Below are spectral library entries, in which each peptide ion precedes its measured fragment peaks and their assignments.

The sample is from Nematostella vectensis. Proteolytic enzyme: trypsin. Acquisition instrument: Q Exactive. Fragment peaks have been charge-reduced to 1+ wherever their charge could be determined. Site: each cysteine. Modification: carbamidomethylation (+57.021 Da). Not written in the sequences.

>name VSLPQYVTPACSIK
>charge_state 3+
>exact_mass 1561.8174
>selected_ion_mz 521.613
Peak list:
1968.1191/7
871.4786/7
841.4771/11
815.5075/6
776.3965/43 [y7+]
702.3780/32
688.3643/11 [b6+]
685.3984/96
675.3491/100 [y6+]
670.3627/7 [b6-H2O+]
603.3090/65
588.3453/8
578.2976/13 [y5+]
571.2873/12
525.3027/9 [b5+]
507.2571/11 [y4+]
488.2504/13 [int. PQYV]
431.2578/17
416.1594/6 [int. PACS]
389.1817/20 [int. PQY]
342.1475/29
314.1511/7
303.2029/6
282.1807/7 [b3-H2O+]
226.1184/38
204.1342/11
201.1230/10
187.1068/7 [b2+]
187.0870/6
171.1490/8
159.1109/6 [a2+]
159.0917/63
147.1128/9 [y1+]
143.1176/7
136.0757/43 [Y immonium]
130.0860/6 [y1-NH3+]
129.1023/18 [y1-H2O+]
120.0811/9
115.0870/6
110.0715/11
Reliability: 0.99

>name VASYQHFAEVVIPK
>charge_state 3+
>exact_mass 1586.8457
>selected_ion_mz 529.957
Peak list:
1488.7843/17 [y13+]
1417.7457/18 [y12+]
1245.6257/7
1174.5883/10
1150.6334/6 [y10-NH3+]
1132.5404/13 [b10+]
1061.5031/17
1058.5989/12
1041.5710/7
1039.5977/15 [y9+]
1033.4709/17 [b9+]
962.4346/13
945.5420/7
934.4086/7
902.5353/8 [y8+]
863.3641/9
844.4895/6
796.4352/6
734.3253/9
715.4499/7
683.3502/5
602.3621/9
472.2884/6
357.2488/9 [y3+]
244.1655/100 [y2+]
226.1546/18 [y2-H2O+]
223.1077/7
215.1381/6
197.1285/6
187.1438/6
175.1190/8
171.1128/25 [b2+]
159.0915/9
147.1127/19 [y1+]
143.1179/44 [a2+]
136.0757/33 [Y immonium]
130.0863/6 [y1-NH3+]
129.1024/30 [y1-H2O+]
120.0809/24 [F immonium]
110.0715/15 [H immonium]
Reliability: 0.99

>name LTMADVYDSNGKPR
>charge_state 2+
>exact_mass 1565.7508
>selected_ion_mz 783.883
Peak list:
1453.6727/13 [y13+]
1352.6278/51 [y12+]
1221.5828/61 [y11+]
1150.5461/71 [y10+]
1080.5557/3
1035.5220/46 [y9+]
982.5097/3
936.4526/100 [y8+]
919.4310/3 [y8-NH3+]
774.8813/4 [precursor-H2O++]
773.3905/42 [y7+]
766.4188/6
748.3441/3
658.3624/43 [y6+]
649.2703/7
571.3301/4 [y5+]
532.2448/13 [b5+]
514.2346/3 [b5-H2O+]
470.2593/15
457.2874/7 [y4+]
419.1593/8 [int. TMAD]
389.1851/6
328.1681/32 [b3-H2O+]
318.1116/23 [int. MAD]
304.1321/7 [int. TMA]
286.1403/3 [int. ADV]
283.1450/6
272.1713/39 [y2+]
244.1651/12
233.0953/7 [int. TM]
215.1388/24 [b2+]
205.1007/8 [int. TM-CO]
197.1286/13 [b2-H2O+]
187.1440/21 [a2+]
175.1191/12 [y1+]
157.0968/3
142.1226/11
136.0756/4 [Y immonium]
129.1026/17
110.0717/14
Reliability: 0.99

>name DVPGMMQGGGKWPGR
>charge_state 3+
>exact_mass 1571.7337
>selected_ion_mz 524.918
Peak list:
1358.6451/100 [y13+]
1261.5919/38 [y12+]
1204.5703/11 [y11+]
1073.5240/18 [y10+]
1048.5165/61
1030.5140/9
1005.6096/26
949.4526/43
942.4896/11 [y9+]
892.5260/19
834.4254/37
814.4330/16 [y8+]
764.4301/21
719.3987/36
665.3618/6
582.3403/34
515.2709/8 [y4+]
439.1930/7
435.2720/14
408.7112/4
329.1929/21 [y3+]
322.1872/7 [y5++]
286.1212/7 [int. PGM]
279.1167/7
253.0930/6
246.1816/6
242.1865/5
215.1024/8 [b2+]
187.1077/35 [a2+]
175.1191/13 [y1+]
169.0972/5
159.0918/5 [W immonium]
155.0816/10
147.1127/8
136.0758/9
130.0864/4
129.1024/42
127.0867/6
120.0810/5
110.0716/15
Reliability: 0.99